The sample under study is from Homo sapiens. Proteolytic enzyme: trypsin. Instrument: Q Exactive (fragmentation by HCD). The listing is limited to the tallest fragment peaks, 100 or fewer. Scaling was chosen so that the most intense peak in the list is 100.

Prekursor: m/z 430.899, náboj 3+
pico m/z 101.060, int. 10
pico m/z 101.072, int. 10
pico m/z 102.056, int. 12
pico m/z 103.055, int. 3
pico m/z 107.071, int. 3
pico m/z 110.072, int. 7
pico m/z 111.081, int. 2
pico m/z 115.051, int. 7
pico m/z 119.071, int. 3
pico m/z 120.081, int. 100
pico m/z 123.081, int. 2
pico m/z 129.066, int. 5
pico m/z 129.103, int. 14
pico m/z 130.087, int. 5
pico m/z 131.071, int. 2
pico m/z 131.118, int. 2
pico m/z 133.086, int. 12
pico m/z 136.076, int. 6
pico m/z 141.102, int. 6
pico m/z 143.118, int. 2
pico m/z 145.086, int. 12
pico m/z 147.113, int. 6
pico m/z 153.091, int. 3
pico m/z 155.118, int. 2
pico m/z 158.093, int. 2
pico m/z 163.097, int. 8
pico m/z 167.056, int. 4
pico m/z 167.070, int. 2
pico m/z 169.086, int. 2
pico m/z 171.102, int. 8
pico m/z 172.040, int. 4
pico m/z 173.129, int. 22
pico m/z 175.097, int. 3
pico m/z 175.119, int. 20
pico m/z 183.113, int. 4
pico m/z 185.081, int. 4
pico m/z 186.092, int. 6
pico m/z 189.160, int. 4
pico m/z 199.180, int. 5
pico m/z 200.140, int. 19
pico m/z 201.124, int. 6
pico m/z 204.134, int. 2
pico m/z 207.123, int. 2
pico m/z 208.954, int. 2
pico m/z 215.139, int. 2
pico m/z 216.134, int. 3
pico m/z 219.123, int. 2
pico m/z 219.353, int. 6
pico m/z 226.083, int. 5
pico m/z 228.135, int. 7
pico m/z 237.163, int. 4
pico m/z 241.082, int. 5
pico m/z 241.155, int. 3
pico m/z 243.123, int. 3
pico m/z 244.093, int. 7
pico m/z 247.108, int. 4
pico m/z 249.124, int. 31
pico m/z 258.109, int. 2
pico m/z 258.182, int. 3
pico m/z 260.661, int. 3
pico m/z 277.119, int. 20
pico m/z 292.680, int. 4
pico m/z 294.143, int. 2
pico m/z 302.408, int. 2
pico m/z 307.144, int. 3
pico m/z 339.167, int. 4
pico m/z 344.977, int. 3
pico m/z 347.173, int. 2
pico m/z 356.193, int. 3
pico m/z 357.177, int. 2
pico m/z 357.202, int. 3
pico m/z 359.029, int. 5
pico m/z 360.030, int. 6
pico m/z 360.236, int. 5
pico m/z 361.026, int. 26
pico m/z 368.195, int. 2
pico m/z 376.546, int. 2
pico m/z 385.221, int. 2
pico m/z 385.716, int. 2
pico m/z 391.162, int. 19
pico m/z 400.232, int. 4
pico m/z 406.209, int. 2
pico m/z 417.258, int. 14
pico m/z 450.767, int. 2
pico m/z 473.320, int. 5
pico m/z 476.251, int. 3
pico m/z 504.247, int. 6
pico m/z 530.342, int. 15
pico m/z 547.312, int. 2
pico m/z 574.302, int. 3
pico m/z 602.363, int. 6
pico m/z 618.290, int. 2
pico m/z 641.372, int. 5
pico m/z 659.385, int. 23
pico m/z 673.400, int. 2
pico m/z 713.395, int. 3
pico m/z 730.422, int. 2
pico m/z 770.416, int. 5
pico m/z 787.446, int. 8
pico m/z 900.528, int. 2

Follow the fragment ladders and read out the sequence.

The 3+ precursor ion, m/z 430.899, has neutral mass 1289.675 Da.

y series, C-terminal residue first, counted from water plus a proton (19.018):
y1 175.119: +156.101 = R
y? 417.258: +242.139 = maybe E + L/I, or K + N; order not shown
y? 530.342: +113.084 = L/I
y? 659.385: +129.043 = E
y? 787.446: +128.061 = Q
y? 900.528: +113.082 = L/I
What is left from the last y ion to MH+: 390.15 = a stretch of undetermined residues

b series, N-terminal residue first, counted from a proton (1.007):
b2 277.119: +276.112 = maybe E + F; order not shown
b3 391.162: +114.043 = N
b4 504.247: +113.085 = L/I

These singly charged ions give only part of the sequence: [276.112 Da]NLQEL[242.139 Da]R. Each L may be isoleucine.

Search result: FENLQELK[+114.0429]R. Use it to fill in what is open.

276.112 Da is FE, whose residues add up to 276.111.
242.139 Da is K[+114.0429], whose residues add up to 242.138.
Peptide mass: 1289.673 Da (calculated).

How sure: 99%
Matched peaks: imm. Q 101.072 | imm. E 102.056 | imm. F 120.081 | y1-NH3 158.093 | y1 175.119 | int. NL-CO 200.140 | int. EN-H2O 226.083 | int. NL 228.135 | int. EN 244.093 | a2 249.124 | int. QE 258.109 | b2 277.119 | int. ENL-H2O 339.167 | int. NLQ 356.193 | int. ENL 357.177 | y5-H2O(2+) 385.221 | y5-NH3(2+) 385.716 | b3 391.162 | y2-NH3 400.232 | y2 417.258 | y6(2+) 450.767 | a4 476.251 | b4 504.247 | y3 530.342 | y4-H2O 641.372 | y4 659.385 | y5-NH3 770.416 | y5 787.446 | y6 900.528